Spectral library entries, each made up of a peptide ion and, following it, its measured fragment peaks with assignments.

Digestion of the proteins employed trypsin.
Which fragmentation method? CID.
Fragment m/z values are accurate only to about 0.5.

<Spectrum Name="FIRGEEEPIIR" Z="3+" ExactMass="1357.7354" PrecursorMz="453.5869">
<mz>175.1 233.2 249.7 250.8 253.1 288.2 330.3 341.3 352.7 357.6 361.1 364.9 365.9 366.7 369.6 381.5 401.3 408.3 409.4 410.4 411.2 412.2 417.5 422.3 423.4 427.2 431.4 432.4 434.6 435.3 436.1 436.9 441.7 442.4 444.4 445.3 447.4 458.0 480.0 498.4 499.4 513.5 522.5 523.4 536.5 541.0 550.0 572.1 573.0 583.5 597.6 601.4 603.4 606.6 612.4 613.3 627.5 671.1 714.4 732.5 748.5 861.5 862.5 863.5</mz>
<ab>0.03 0.05 0.70 0.03 0.10 0.10 0.07 0.03 0.03 0.03 0.03 0.33 0.03 0.06 0.03 0.15 0.10 0.07 0.04 0.05 0.07 0.04 0.20 0.28 0.04 0.04 0.89 0.09 0.03 0.18 0.23 0.09 0.39 0.05 0.14 0.08 1.00 0.05 0.08 0.85 0.21 0.04 0.23 0.04 0.04 0.09 0.18 0.07 0.04 0.04 0.04 0.03 0.05 0.03 0.08 0.04 0.05 0.13 0.05 0.08 0.03 0.24 0.13 0.03</ab>
<assignment>"y1" "a2" "y4++" "" "" "y2" "" "" "" "" "" "" "" "b6++" "" "" "y3" "" "" "" "" "" "" "b7-H2O++" "" "" "b7++" "" "" "" "" "" "" "" "" "" "" "" "b8++" "y4" "y4 M+1" "" "" "" "b9++" "y9-H2O++" "y9++" "" "" "" "" "" "b5" "y10++" "" "" "y5" "" "b6-H2O" "b6" "" "b7" "b7 M+1" ""</assignment>
</Spectrum>
Confidence: almost certain

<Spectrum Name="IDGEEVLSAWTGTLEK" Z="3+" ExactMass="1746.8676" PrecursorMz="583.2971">
<mz>315.1 413.3 417.8 418.5 449.0 457.6 458.3 487.1 487.8 490.5 497.0 502.2 521.3 522.9 525.4 529.4 531.6 534.2 538.5 542.0 544.1 547.4 548.4 550.8 553.6 564.6 565.4 566.4 567.5 568.6 571.4 574.3 592.3 601.3 602.0 610.2 620.7 621.5 629.8 630.5 643.4 644.4 648.5 659.0 679.7 680.4 693.9 727.9 736.9 751.5 752.2 756.5 757.3 801.3 801.9 809.0 816.4 817.6 825.3 834.5 835.5 846.5 914.4 915.2</mz>
<ab>0.11 0.09 0.11 0.20 0.56 0.08 0.11 0.10 0.12 0.20 0.20 0.08 0.09 0.08 0.10 0.07 0.08 0.08 0.28 0.34 0.11 1.00 0.16 0.20 0.22 0.14 0.49 0.25 0.10 0.09 0.92 0.23 0.08 0.52 0.34 0.12 0.13 0.10 0.09 0.20 0.29 0.11 0.49 0.09 0.15 0.09 0.08 0.08 0.16 0.45 0.16 0.35 0.14 0.45 0.16 0.14 0.30 0.14 0.25 0.51 0.07 0.08 0.10 0.14</ab>
<assignment>"" "" "" "" "b9-H2O++" "" "" "" "" "y4" "y9++" "" "" "" "" "y5-H2O" "" "" "" "b10-H2O++" "" "y5" "y5 M+1" "b10++" "y10++" "" "" "" "" "" "" "" "b11-H2O++" "b11++" "" "" "" "" "b12++" "" "b6" "b6 M+1" "y6" "" "" "b13++" "" "b14-H2O++" "b14++" "" "" "b7" "b7 M+1" "b15++" "" "" "" "" "" "y7" "y7 M+1" "" "" ""</assignment>
</Spectrum>
Confidence: almost certain